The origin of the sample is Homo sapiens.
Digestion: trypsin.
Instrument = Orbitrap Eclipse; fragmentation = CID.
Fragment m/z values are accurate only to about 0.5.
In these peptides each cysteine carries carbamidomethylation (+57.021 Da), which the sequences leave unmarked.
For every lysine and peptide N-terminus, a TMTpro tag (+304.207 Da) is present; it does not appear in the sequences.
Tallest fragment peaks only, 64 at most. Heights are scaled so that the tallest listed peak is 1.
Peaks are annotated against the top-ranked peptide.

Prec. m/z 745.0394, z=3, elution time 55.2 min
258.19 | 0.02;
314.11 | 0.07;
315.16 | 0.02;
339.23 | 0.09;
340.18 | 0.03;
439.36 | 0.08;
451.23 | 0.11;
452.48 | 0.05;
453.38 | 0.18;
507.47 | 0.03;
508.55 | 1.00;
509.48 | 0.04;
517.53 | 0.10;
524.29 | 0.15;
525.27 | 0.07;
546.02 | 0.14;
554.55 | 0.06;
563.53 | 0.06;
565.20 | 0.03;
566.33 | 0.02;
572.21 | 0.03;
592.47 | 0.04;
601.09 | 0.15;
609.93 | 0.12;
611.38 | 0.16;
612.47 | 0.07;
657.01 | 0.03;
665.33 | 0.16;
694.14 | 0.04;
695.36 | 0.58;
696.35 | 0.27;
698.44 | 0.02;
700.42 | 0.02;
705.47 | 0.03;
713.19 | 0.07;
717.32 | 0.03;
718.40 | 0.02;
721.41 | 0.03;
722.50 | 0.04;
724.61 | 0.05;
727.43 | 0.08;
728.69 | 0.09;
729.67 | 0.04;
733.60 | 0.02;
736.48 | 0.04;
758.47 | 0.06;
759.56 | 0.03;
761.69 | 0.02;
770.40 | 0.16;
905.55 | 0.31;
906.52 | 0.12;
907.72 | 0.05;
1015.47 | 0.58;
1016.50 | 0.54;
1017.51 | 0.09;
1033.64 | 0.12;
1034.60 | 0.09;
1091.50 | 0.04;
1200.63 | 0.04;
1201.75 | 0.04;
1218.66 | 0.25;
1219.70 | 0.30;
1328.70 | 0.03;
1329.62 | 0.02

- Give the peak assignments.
  451.23 is y1, 611.38 is y2, 758.47 is y3, 1015.47 is y5, 1328.70 is y8, 721.41 is y9 2+, 695.36 is b4, 905.55 is b6, 453.38 is b6 2+, 1033.64 is b7, 517.53 is b7 2+, 546.02 is b8 2+, 1218.66 is b9, 609.93 is b9 2+, 508.55 is b7-H2O 2+ or y5 2+, 601.09 is y7 2+ or b9-H2O 2+, 612.47 is y2 iso1, 696.35 is b4 iso1, 759.56 is y3 iso1, 906.52 is b6 iso1, 1034.60 is b7 iso1, 1329.62 is y8 iso1

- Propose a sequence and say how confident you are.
  DAGM(ox)PIQGQPCFCK [0.99]

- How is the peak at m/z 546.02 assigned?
  m/z 546.02 represents b8 2+, namely the first 8 residues (DAGMPIQG), charge 2+.

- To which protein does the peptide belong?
  Protein argonaute-4 (AGO4, Q9HCK5), residues 472 to 485 (not unique: other genes encoding it, 3).

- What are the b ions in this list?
  b4, b6, b7, b8 and b9.